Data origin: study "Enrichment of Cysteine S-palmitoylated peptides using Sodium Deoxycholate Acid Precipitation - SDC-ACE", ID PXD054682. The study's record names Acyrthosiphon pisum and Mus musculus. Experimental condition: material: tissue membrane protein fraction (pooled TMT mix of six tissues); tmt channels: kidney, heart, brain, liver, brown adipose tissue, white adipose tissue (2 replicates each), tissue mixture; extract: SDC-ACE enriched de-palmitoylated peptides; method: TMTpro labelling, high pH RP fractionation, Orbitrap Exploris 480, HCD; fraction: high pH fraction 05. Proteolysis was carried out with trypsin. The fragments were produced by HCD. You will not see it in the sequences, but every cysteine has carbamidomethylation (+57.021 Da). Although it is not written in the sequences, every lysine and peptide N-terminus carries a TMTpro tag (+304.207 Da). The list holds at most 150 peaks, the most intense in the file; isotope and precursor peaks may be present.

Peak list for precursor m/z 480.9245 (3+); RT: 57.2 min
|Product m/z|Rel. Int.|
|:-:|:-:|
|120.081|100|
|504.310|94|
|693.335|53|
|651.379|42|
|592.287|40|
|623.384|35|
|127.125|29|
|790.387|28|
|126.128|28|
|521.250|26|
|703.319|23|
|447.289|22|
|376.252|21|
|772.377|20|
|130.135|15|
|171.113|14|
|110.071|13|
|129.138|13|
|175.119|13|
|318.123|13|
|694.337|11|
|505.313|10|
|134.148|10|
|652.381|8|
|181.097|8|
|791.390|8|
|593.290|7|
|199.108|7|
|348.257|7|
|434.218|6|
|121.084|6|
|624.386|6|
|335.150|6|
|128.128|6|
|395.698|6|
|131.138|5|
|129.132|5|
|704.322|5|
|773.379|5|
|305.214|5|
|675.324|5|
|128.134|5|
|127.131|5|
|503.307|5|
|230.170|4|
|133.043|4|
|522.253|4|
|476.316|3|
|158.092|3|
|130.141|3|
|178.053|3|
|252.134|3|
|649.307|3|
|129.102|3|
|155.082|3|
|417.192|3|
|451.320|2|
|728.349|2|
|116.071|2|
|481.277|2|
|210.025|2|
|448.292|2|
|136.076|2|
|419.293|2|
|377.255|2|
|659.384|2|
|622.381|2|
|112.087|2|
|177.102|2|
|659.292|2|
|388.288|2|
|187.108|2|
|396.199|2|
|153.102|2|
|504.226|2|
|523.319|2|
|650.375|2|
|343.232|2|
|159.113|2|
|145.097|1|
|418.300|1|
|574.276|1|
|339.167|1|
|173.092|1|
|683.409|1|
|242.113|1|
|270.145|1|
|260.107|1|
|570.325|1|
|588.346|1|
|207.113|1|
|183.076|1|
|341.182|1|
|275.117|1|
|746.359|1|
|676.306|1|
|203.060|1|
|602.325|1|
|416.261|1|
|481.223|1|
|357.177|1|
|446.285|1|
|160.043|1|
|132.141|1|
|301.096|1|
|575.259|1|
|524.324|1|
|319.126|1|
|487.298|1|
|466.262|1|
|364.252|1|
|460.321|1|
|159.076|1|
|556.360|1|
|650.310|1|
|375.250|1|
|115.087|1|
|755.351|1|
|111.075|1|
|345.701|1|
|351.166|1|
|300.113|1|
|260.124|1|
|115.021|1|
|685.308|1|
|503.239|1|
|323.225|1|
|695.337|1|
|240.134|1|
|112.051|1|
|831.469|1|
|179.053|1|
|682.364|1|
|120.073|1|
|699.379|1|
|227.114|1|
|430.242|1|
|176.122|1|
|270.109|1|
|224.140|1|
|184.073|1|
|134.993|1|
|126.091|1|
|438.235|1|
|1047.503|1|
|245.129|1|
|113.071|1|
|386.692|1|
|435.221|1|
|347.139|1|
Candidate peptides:
* AAGFPTASVCR (confidence 99%)
Modifications: only the fixed ones | Formula: C56[13C]7H102N16[15N]2O18S | Precursor error: +0.1 ppm | Bond coverage: 10 of 10 | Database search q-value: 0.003 | Taxon: Mus musculus | Measured neutral mass: 1439.752 Da | Residues the ladder does not order: none
Matched peaks: 112.087 (Imm-R-17), 120.081 (Imm-F), 121.084 (Imm-F+i), 126.128 (tag reporter), 127.125 (tag reporter), 127.131 (tag reporter), 128.128 (tag reporter), 128.134 (tag reporter), 129.132 (tag reporter), 129.138 (tag reporter), 130.135 (tag reporter), 130.141 (tag reporter), 131.138 (tag reporter), 132.141 (tag reporter), 133.043 (Imm-C(cam)), 134.148 (tag reporter), 145.097 (internal TA-28), 155.082 (internal TA-18), 158.092 (y1-17), 159.076 (internal AS), 159.113 (internal SV-28), 171.113 (internal PT-28), 173.092 (internal TA), 175.119 (y1), 176.122 (y1+i), 181.097 (internal PT-18), 187.108 (internal SV), 199.108 (internal PT), 242.113 (internal TAS-18), 245.129 (internal FP), 252.134 (internal PTA-18), 260.107 (internal VC), 260.124 (internal TAS), 270.145 (internal PTA), 305.214 (intact tag), 318.123 (y2-17), 319.126 (y2-17+i), 335.150 (y2), 347.139 (internal SVC), 348.257 (a1), 357.177 (internal PTAS), 376.252 (b1), 377.255 (b1+i), 386.692 (y7-18^2), 395.698 (y7^2), 396.199 (y7^2+i), 417.192 (y3-17), 419.293 (a2), 434.218 (y3), 435.221 (y3+i), 447.289 (b2), 448.292 (b2+i), 476.316 (a3), 503.239 (y4-18), 504.226 (y4-17), 504.310 (b3), 505.313 (b3+i), 521.250 (y4), 522.253 (y4+i), 574.276 (y5-18), 575.259 (y5-17), 592.287 (y5), 593.290 (y5+i), 623.384 (a4), 624.386 (a4+i), 651.379 (b4), 652.381 (b4+i), 675.324 (y6-18), 676.306 (y6-17), 693.335 (y6), 694.337 (y6+i), 695.337 (y6+2i), 772.377 (y7-18), 773.379 (y7-18+i), 790.387 (y7), 791.390 (y7+i), 831.469 (b6-18), 1047.503 (y10-18)